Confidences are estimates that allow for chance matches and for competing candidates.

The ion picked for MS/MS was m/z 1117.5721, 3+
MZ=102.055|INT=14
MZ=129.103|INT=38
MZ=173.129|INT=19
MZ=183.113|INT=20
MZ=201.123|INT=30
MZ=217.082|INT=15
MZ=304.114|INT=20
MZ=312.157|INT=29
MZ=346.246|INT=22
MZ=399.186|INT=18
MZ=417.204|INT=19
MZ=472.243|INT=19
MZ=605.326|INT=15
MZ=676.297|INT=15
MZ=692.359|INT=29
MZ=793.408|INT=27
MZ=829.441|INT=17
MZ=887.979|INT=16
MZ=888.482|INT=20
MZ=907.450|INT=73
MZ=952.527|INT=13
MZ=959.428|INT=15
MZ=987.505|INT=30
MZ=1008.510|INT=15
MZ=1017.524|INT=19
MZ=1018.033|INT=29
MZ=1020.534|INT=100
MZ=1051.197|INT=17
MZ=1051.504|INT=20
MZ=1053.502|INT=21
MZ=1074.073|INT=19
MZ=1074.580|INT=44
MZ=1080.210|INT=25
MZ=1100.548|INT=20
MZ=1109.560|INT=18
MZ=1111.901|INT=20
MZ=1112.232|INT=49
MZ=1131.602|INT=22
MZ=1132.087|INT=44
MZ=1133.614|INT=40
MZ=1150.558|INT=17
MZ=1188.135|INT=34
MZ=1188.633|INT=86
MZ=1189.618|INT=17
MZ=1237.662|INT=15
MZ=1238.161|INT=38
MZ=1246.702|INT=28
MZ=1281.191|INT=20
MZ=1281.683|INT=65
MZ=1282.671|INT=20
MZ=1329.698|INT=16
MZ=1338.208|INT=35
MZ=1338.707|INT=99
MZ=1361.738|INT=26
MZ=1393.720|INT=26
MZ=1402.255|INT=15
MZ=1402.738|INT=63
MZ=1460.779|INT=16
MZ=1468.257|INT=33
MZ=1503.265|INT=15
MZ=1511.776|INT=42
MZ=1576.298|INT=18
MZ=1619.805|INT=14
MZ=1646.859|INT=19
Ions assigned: 346.246 y3 +KAK, 605.326 y6 +SGD, 692.359 y7 +S, 793.408 y8 +T, 907.450 y9 +N, 1020.534 y10 +I, 1133.614 y11 +I, 1246.702 y12 +L, 1361.738 y13 +D, 1460.779 y14 +V, 1646.859 y16 +GE, 887.979 y17++ +K, 1017.524 y19++ +MQ, 1074.073 y20++ +L, 1131.602 y21++ +D, 1188.135 y22++ +L, 1237.662 y23++ +V, 1281.191 y24++ +S, 1338.208 y25++ +N, 1402.255 y26++ +Q, 201.123 b2 +IS, 417.204 b4 +ES, 676.297 b6 +MQ, 1109.560 b20++, 129.103 y1-H2O, 1008.510 y19-H2O++, 1329.698 y25-NH3++, 1393.720 y26-NH3++, 183.113 b2-H2O, 312.157 b3-H2O, 399.186 b4-H2O, 959.428 b9-NH3, 1100.548 b20-H2O++, 173.129 a2, 1111.901 precursor-NH3+++, 217.082 int SE, 304.114 int SES, 102.055 immonium E, 888.482 y17++ M+1, 1018.033 y19++ M+1, 1074.580 y20++ M+1, 1112.232 precursor-NH3+++ M+1, 1188.633 y22++ M+1, 1238.161 y23++ M+1, 1338.707 y25++ M+1
Likeliest peptide: ISESMQNSVLDLMQKGEVDLIINTSSGDKAK, 0.50 / ISESMQNSVLDLMQKGEVDLLINTSSGDKAK, 0.50
Mass alone cannot separate the I and L versions.
Observed mass: 3349.694 Da

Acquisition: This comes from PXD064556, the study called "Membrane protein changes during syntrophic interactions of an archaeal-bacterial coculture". Organisms in this study: Nitratidesulfovibrio vulgaris str. Hildenborough and Methanococcus maripaludis S2. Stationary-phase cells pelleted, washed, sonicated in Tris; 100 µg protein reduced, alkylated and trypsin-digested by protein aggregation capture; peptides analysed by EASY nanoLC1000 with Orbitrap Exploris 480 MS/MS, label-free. Recorded for this sample: treatment: monoculture; material: whole cells; medium: CCMA medium, anaerobic, 37 °C; time: stationary phase. Digestion enzyme: trypsin. Acquired on Orbitrap Exploris 480 with HCD.